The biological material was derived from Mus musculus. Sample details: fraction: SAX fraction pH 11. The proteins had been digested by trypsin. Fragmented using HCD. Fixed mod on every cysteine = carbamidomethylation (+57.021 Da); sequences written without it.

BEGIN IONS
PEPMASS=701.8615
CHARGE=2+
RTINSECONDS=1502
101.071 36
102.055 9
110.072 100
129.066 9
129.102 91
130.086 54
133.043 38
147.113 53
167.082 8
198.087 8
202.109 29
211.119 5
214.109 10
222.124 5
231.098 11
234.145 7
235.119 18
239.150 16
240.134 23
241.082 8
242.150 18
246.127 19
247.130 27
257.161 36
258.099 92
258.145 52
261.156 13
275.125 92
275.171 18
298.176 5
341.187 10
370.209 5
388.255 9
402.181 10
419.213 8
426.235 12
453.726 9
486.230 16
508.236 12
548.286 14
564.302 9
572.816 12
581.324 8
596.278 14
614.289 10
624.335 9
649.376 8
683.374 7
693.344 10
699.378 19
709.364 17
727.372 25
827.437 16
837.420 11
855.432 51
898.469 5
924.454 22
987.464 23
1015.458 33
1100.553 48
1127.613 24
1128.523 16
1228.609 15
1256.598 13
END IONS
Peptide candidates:
  EEARQIQCLQK	99%
Elemental formula: C57H99N19O20S | Calculated mass: 1401.7034 Da | Error: +3.6 ppm | Intensity explained: 53% | Backbone bonds with an ion: 8 of 10 | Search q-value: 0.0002 | From protein: cAMP-dependent protein kinase type I-alpha regulatory subunit (Prkar1a, Q9DBC7) | Position in protein: 60-70 | Protein's organism: Mus musculus | Neutral mass: 1401.708 Da | Stretches of unproven order: A3-R4
Fragment ions:
101.071 imm Q
102.055 a1
129.102 y1-H2O
130.086 y1-NH3
133.043 imm C(cam)
147.113 y1
231.098 a2
241.082 b2-H2O
257.161 y2-H2O
258.145 y2-NH3
275.171 y2
370.209 int. QIQ
388.255 y3
402.181 int. IQC
419.213 b7-H2O++
486.230 b4
508.236 b8++
548.286 y4
564.302 y9-NH3++
572.816 y9++
596.278 b5-H2O
614.289 b5
693.344 precursor-NH3++
699.378 a6
709.364 b6-H2O
727.372 b6
827.437 a7
837.420 b7-H2O
855.432 b7
987.464 a8
1015.458 b8
1228.609 a10
1256.598 b10